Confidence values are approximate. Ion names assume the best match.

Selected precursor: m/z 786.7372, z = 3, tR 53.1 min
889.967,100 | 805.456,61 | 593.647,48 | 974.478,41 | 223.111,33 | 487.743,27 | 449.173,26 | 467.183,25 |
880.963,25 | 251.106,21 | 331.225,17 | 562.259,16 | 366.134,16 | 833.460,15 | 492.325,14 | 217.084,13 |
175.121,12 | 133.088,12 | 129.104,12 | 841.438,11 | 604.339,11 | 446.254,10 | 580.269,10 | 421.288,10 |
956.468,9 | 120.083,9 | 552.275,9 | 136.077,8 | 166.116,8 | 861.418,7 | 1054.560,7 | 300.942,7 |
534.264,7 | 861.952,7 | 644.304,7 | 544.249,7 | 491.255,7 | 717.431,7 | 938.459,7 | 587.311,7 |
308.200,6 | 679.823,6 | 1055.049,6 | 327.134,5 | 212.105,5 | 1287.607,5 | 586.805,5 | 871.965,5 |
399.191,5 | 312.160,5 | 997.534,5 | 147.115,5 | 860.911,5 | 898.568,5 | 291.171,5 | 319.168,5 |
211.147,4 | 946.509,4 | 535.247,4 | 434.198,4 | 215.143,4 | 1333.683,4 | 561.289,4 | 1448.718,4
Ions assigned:
175.121  y1
331.225  y2
166.116  y2^2
446.254  y3
974.478  y9
487.743  y9^2
1287.607  y12
644.304  y12^2
679.823  y13^2
841.438  y16^2
889.967  y17^2
946.509  y18^2
251.106  b2
366.134  b3
467.183  b4
580.269  b5
544.249  y4-17
956.468  y9-18
880.963  y17-18^2
449.173  b4-18
562.259  b5-18
223.111  a2
552.275  a5
211.147  LP internal
215.143  TL internal
217.084  DT internal
308.200  LPP internal
421.288  LPPL internal
492.325  PPLLA internal
136.077  Imm-Y
Plausible peptides:
  SYDTLPPLLAPTDPGSATN(+0.98)DRR [fairly confident]
Mass error: +16.9 ppm
Explained intensity: 61%
Bond coverage: 11 of 21
Species: Carnobacterium divergens
Measured neutral mass: 2357.190 Da
Residues whose order the peaks leave open: S1-Y2, P7-L9, P11-D13, P14-N19

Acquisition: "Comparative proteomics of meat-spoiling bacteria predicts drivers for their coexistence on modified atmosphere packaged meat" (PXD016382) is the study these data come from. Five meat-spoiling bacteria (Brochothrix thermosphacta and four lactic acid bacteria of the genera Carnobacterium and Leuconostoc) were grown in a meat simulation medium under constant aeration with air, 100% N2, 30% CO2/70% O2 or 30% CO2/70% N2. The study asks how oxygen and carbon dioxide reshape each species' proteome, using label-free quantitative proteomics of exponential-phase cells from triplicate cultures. Recorded for this sample: material: bacterial cells; medium: meat simulation medium; time: exponential growth phase. Proteolysis was carried out with trypsin. The fragmentation method was HCD, and the measurements were made on Q Exactive HF-X.